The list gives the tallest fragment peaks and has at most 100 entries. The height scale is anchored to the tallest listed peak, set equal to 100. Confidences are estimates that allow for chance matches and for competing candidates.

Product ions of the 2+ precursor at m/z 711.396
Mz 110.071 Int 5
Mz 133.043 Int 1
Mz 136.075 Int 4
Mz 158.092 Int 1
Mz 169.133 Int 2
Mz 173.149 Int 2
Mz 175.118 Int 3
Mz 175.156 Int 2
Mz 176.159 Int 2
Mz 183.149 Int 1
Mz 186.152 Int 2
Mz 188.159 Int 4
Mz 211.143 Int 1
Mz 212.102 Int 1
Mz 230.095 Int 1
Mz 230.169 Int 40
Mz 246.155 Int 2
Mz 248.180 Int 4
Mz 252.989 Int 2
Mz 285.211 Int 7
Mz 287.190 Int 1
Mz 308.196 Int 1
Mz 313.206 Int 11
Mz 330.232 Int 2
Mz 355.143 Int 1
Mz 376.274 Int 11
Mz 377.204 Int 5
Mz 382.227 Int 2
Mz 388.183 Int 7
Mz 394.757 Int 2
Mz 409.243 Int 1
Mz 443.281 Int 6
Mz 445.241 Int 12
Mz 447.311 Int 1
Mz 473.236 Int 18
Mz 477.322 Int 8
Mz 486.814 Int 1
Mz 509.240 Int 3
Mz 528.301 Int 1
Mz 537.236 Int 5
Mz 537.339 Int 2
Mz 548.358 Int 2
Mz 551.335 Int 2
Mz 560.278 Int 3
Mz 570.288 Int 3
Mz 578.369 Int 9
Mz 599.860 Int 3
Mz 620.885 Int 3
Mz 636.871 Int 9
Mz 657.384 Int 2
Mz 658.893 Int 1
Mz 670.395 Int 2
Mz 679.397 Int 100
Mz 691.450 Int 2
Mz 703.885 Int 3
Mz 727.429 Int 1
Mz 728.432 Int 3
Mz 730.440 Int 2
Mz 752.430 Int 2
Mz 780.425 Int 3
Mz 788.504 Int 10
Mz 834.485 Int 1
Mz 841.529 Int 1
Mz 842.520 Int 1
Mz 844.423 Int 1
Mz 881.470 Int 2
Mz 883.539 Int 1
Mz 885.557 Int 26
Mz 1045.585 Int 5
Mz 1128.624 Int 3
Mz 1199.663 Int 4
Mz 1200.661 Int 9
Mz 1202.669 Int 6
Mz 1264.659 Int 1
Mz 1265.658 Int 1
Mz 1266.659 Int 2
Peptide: [+229.1629]-M[+15.9949]C[+57.0215]PPLTTK[+229.1629]
Confidence: 0.99
Molecular formula: C56[13C]8H110N12[15N]2O17S2
Calculated mass: 1420.7824 Da
Protein: WD repeat-containing protein 11 (Wdr11, Q8K1X1)
Neutral mass: 1420.777 Da
Residues whose order the peaks leave open: none
Explained peaks:
prec-CH4SO^2	679.397
whole tag	230.169
y(6)	885.557
b(2)-CH4SO	473.236
y(1)	376.274
y(5)	788.504
y(3)	578.369
y(2)	477.322
y(6)^2	443.281
b(1)	377.204
b(2)	537.236
y(7)	1045.585
b(5)-CH4SO	780.425
b(3)-CH4SO	570.288
a(2)	509.240
y(4)	691.450
y(5)^2	394.757
b(6)-CH4SO	881.470
immonium C(cam)	133.043
PPL internal	308.196
b(5)	844.423
C[+57.0215]PP internal	355.143
PPLT internal	409.243

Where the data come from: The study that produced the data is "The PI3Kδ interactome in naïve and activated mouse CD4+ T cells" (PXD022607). In terms of species, the sample is from Mus musculus. Sample conditions: material: CD4+ T cell blasts; extract: streptavidin affinity purification; mixed: p110δ-AviTag vs control pull-down, unstimulated vs TCR-stimulated. Cleavage enzyme: trypsin. Instrument = Q Exactive Plus; fragmentation = HCD.